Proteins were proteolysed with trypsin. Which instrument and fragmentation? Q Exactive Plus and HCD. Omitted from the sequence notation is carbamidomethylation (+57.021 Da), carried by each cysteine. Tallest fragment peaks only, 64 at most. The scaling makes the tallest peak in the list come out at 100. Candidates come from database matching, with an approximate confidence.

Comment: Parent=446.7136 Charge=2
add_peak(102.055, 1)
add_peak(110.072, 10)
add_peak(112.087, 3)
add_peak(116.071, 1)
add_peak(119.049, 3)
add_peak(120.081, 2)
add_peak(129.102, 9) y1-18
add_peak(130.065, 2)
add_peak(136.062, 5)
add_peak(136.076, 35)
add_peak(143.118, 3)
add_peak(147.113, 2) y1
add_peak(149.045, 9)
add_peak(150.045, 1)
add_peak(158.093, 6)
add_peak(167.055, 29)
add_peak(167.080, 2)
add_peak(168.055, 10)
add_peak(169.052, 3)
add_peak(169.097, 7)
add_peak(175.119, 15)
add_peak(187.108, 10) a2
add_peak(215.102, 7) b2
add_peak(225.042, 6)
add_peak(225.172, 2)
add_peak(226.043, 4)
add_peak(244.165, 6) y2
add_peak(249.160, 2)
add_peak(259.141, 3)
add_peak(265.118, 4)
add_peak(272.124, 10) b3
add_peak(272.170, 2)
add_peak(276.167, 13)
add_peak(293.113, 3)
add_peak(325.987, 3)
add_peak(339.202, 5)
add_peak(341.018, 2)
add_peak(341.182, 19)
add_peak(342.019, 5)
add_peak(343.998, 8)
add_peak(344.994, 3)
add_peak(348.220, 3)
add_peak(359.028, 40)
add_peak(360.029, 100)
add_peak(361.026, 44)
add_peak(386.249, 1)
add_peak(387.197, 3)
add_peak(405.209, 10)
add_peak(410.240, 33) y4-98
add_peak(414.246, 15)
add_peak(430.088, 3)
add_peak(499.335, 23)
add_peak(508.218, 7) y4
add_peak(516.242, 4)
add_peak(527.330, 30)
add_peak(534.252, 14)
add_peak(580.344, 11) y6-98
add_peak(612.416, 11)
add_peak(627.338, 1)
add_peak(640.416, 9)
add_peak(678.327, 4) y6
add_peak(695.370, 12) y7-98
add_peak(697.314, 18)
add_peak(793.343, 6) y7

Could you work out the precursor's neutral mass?
(m/z − 1.00728) × 2 = 891.413 Da.

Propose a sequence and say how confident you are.
VDGLPS[Phospho]PK
Match probability: 99%

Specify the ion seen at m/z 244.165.
The ion y2 gives the peak at m/z 244.165; it corresponds to the last 2 residues (PK), charge 1+.

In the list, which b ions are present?
b2 and b3.